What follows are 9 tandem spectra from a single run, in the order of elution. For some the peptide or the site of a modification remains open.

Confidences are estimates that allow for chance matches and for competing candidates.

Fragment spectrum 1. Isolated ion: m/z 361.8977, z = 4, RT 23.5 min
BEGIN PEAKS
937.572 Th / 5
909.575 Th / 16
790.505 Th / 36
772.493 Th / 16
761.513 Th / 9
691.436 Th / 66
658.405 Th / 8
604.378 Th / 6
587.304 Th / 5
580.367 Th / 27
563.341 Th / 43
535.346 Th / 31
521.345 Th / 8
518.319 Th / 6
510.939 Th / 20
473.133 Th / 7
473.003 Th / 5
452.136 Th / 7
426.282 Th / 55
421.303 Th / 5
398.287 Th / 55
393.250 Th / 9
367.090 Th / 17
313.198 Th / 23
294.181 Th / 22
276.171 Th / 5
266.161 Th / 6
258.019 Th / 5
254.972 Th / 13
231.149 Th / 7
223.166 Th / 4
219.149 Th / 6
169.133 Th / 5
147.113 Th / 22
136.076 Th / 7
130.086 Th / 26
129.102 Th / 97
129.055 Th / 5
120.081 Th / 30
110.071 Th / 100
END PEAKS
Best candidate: unknown
Precursor neutral mass: 1443.562 Da
Several fragments fit a peptide of similar m/z: RVGLHKVFK (3+, m/z 361.90): y1 147.113, y2 294.181, b3 313.198, y3 393.250, b4 426.282, y4 521.345, b5 563.341, y5 658.405, b6 691.436, b7 790.505, b8 937.572

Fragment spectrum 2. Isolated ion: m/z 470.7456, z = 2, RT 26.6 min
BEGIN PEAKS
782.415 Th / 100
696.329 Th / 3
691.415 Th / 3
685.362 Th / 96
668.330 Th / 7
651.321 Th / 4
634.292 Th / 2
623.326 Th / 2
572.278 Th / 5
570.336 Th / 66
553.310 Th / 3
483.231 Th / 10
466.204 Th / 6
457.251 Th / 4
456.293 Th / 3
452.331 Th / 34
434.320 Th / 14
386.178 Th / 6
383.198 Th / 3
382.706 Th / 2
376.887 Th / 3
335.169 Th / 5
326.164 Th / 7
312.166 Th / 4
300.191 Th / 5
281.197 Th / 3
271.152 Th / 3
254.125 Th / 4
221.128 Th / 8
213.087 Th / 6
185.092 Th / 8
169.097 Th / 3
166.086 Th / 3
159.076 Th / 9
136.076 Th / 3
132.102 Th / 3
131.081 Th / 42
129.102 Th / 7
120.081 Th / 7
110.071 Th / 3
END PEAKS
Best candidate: SAPDNRPAL (0.98)
Monoisotopic mass: 939.4774 Da
Backbone bonds with an ion: 6 of 8
Precursor neutral mass: 939.477 Da
Order taken from the database: S1-A2, P7-A8
Interpreted peaks:
m/z 131.081: a2
m/z 132.102: y1
m/z 159.076: b2
m/z 169.097: int(AP)
m/z 185.092: int(PD-CO)
m/z 213.087: int(PD)
m/z 271.152: int(NR)
m/z 300.191: y3
m/z 382.706: y7-H2O^2+
m/z 383.198: y7-NH3^2+
m/z 386.178: int(DNR)
m/z 456.293: y4
m/z 483.231: int(PDNR)
m/z 553.310: y5-NH3
m/z 570.336: y5
m/z 651.321: int(PDNRPA)
m/z 668.330: y6-NH3
m/z 685.362: y6
m/z 782.415: y7

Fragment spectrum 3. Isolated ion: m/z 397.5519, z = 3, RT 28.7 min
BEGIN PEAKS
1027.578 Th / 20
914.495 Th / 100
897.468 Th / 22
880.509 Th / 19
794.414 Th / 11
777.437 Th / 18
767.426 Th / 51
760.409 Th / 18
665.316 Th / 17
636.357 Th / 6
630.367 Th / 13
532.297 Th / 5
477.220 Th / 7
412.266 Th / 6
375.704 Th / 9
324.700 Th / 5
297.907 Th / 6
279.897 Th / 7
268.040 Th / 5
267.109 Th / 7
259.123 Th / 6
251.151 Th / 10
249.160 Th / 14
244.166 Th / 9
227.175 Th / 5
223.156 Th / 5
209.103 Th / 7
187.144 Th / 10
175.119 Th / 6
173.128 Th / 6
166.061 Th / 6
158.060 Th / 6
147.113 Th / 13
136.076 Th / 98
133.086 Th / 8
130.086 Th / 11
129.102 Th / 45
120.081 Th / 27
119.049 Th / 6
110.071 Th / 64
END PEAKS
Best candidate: YIHEVARRF (0.95)
Monoisotopic mass: 1189.6356 Da
Backbone bonds with an ion: 4 of 8
Precursor neutral mass: 1189.634 Da
Order taken from the database: V5-F9
Interpreted peaks:
m/z 110.071: immonium H
m/z 120.081: immonium F
m/z 136.076: immonium Y
m/z 223.156: int(IH-CO)
m/z 249.160: a2
m/z 251.151: int(IH)
m/z 267.109: int(HE)
m/z 324.700: y5^2+
m/z 532.297: y4-NH3
m/z 760.409: y6-NH3
m/z 777.437: y6
m/z 897.468: y7-NH3
m/z 914.495: y7
m/z 1027.578: y8

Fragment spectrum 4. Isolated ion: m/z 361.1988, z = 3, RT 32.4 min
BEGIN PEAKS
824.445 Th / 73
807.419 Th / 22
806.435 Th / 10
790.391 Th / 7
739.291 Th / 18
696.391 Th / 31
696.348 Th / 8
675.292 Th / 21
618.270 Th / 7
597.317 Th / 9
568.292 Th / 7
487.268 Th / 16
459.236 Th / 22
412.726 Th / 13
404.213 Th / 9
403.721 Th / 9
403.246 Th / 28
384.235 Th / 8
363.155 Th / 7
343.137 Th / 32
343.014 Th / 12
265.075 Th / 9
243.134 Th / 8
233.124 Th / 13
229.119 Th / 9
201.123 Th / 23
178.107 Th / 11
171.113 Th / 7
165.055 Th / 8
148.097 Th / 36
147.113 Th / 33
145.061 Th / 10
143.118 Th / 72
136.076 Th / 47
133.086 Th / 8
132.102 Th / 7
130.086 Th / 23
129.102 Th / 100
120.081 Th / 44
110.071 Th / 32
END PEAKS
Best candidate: SGIQVRYMK (0.98)
Monoisotopic mass: 1080.5750 Da
Backbone bonds with an ion: 5 of 8
Precursor neutral mass: 1080.575 Da
Order taken from the database: S1-G2, R6-M8
Interpreted peaks:
m/z 129.102: y1-H2O
m/z 130.086: y1-NH3
m/z 136.076: immonium Y
m/z 145.061: b2
m/z 147.113: y1
m/z 384.235: int(QVR)
m/z 404.213: y6-NH3^2+
m/z 412.726: y6^2+
m/z 459.236: b8-H2O^2+
m/z 597.317: y4
m/z 696.391: y5
m/z 807.419: y6-NH3
m/z 824.445: y6

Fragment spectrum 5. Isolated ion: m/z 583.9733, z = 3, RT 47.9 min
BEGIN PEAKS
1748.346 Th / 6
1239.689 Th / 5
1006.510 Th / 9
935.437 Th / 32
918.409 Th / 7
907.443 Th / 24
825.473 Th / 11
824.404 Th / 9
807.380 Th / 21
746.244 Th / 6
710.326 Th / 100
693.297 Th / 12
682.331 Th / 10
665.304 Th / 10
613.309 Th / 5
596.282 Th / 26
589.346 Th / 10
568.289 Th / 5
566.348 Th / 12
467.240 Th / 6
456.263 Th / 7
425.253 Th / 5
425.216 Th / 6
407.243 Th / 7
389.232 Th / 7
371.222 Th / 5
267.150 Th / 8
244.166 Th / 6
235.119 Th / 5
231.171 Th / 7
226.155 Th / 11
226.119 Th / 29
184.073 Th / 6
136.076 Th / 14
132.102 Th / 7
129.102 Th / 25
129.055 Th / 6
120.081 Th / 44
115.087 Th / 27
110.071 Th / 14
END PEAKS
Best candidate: FFSETGAGKHVPRAVF (0.60); else KNNASRPYSVHAHGVL (0.10)
Precursor neutral mass: 1748.898 Da
Interpreted peaks for the first candidate:
m/z 110.071: immonium H
m/z 120.081: immonium F
m/z 267.150: a2
m/z 589.346: y5
m/z 825.473: y7
m/z 907.443: b9-H2O
m/z 1239.689: y12
Probably co-isolated: RYFENPQVI (2+, m/z 583.30): y1 132.102, y2 231.171, b3 467.240, b4 596.282, b5 710.326, b6 807.380, b7 935.437

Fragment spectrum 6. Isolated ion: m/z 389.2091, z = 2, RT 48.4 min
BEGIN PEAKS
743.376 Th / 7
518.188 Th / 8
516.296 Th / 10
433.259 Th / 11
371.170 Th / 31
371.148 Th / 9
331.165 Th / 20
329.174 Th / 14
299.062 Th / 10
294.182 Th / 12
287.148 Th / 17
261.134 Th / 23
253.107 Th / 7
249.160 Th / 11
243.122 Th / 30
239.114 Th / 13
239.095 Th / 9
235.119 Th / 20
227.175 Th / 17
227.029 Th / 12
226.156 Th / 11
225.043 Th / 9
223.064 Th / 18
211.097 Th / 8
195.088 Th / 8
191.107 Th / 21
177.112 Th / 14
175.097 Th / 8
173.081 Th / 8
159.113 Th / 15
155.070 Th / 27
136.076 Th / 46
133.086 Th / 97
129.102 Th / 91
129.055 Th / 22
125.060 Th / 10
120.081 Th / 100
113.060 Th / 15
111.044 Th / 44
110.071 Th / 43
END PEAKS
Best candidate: none found
Precursor neutral mass: 776.404 Da

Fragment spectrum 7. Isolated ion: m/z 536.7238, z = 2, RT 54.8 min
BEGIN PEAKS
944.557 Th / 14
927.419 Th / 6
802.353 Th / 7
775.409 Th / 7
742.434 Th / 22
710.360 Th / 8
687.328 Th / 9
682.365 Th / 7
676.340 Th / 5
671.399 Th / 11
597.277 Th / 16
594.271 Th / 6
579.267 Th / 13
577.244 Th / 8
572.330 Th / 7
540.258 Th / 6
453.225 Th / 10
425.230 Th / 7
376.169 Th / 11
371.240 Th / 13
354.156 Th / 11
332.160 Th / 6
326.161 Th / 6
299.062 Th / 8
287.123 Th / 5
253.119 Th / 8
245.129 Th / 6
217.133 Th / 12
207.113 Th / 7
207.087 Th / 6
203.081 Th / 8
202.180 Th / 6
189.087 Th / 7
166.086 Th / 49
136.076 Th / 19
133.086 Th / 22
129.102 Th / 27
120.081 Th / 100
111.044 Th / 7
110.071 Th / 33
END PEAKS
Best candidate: MPFSGGQDSF (0.80)
Precursor neutral mass: 1071.433 Da
Interpreted peaks:
m/z 120.081: immonium F
m/z 166.086: y1
m/z 253.119: y2
m/z 332.160: int(PFS)
m/z 376.169: b3
m/z 577.244: b6

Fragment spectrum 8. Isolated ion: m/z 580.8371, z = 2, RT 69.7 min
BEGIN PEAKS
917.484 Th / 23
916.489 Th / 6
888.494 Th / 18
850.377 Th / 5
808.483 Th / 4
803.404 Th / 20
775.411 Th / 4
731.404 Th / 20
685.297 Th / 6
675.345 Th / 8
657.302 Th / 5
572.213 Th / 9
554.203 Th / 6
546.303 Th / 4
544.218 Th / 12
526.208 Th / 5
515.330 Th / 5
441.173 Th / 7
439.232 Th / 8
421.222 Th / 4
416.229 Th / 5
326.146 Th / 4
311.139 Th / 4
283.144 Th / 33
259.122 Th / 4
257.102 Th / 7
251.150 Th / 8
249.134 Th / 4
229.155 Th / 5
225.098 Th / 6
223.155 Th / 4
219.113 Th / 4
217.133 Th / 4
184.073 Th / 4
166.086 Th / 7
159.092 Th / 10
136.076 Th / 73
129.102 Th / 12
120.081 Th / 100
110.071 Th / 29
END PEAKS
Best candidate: RFIEEQLLL (0.60)
Precursor neutral mass: 1159.660 Da
Interpreted peaks:
m/z 120.081: immonium F
m/z 546.303: b4
m/z 675.345: b5
m/z 775.411: a6
m/z 803.404: b6
m/z 888.494: a7
m/z 916.489: b7

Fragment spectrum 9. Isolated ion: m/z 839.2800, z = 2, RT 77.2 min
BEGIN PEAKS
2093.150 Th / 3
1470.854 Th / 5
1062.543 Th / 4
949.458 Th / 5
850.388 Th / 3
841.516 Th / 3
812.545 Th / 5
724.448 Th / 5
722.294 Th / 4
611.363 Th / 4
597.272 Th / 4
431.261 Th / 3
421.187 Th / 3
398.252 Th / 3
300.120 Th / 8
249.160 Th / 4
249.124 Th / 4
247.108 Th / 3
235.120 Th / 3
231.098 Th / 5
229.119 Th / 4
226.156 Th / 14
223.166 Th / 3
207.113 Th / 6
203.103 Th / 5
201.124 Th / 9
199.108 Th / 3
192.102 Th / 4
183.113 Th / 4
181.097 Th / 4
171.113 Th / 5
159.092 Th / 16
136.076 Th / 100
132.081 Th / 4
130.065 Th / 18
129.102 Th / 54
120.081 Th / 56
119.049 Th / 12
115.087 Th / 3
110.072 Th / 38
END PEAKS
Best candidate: no confident match
Precursor neutral mass: 1676.545 Da

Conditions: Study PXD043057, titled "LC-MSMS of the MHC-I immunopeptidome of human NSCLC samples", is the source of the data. The sample under study is from Homo sapiens. Recorded for this sample: material: lung tumor tissue; clinical group: non-small cell lung carcinoma; extract: MHC class I immunoprecipitation (W6/32), eluted peptides. Enzyme: none (no digestion step). Data acquired on orbitrap.